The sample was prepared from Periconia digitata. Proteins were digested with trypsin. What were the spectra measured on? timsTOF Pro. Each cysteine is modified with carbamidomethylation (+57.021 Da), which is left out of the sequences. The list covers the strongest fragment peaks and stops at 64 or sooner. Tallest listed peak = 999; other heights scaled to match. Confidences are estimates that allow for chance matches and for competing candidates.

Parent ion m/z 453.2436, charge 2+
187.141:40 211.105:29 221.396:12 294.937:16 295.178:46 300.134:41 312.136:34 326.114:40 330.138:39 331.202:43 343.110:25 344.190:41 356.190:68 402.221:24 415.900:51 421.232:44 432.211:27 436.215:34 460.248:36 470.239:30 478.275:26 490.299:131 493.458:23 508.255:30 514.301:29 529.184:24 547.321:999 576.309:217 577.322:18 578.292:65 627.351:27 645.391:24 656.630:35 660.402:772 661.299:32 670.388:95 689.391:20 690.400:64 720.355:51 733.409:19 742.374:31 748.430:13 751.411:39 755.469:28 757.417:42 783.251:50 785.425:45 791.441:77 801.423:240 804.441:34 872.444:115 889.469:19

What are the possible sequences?
NMLGPVFK
Confidence in the match: 95%

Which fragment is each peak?
547.321 y5
660.402 y6
490.299 y4
791.441 y7
742.374 b7-NH3

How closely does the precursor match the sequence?
The m/z calculates to 453.2493, so the error is -12.6 ppm.